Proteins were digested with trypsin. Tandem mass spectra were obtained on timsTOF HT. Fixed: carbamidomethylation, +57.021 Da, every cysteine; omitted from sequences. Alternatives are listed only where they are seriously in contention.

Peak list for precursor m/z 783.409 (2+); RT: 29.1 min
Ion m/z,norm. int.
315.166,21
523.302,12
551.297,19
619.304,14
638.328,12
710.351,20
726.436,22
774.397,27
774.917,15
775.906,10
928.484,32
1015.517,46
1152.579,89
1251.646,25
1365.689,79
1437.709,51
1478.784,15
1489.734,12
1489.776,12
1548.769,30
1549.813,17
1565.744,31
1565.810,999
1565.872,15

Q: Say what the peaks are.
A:
726.436 y5+
928.484 y7+
1015.517 y8+
1152.579 y9+
1251.646 y10+
1365.689 y11+
1478.784 y12+
315.166 b3+
551.297 b5+
638.328 b6+
710.351 b12++
774.397 prec-H2O++
1565.810 prec+

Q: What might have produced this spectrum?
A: SINVHSSDIFYRK (confidence 99%)

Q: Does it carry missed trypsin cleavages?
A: Number missed: 1, directly after R12.

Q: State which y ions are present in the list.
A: y5, y7, y8, y9, y10, y11 and y12.

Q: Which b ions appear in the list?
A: b3, b5, b6 and b12.